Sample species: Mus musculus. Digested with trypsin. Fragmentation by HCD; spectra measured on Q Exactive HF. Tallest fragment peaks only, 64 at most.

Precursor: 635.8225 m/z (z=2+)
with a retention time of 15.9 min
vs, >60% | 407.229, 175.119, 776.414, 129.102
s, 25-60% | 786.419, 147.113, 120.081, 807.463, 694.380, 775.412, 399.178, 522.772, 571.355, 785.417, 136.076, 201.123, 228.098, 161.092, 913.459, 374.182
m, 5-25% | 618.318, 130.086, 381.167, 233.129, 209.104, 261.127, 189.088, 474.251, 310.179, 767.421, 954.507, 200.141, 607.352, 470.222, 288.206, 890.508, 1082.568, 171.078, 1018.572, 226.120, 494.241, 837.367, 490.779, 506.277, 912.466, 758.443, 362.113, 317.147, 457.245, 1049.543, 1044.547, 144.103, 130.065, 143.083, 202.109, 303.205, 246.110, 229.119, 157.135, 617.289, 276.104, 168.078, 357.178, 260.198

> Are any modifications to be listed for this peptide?
Yes, it carries oxidation on M5.

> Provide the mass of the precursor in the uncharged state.
Neutral mass = 2 × (m/z − 1.00728) = 1269.630 Da.

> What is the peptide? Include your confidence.
TSGAM(+15.99)LSSLPYK (very high)

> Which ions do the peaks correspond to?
{"y1-H2O": 129.102, "y1-NH3": 130.086, "Imm-Y": 136.076, "y1": 147.113, "a2": 161.092, "b2-H2O": 171.078, "b2": 189.088, "b3-H2O": 228.098, "b3": 246.110, "int(GAM(+15.99))": 276.104, "y2": 310.179, "b4": 317.147, "y3": 407.229, "y5": 607.352, "y6": 694.380, "y7": 807.463, "y8-CH4SO": 890.508, "y8": 954.507, "y10": 1082.568}

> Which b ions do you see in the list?
b2, b3 and b4.

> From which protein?
Dedicator of cytokinesis protein 8 (Dock8, Q8C147), residues 1273 to 1284.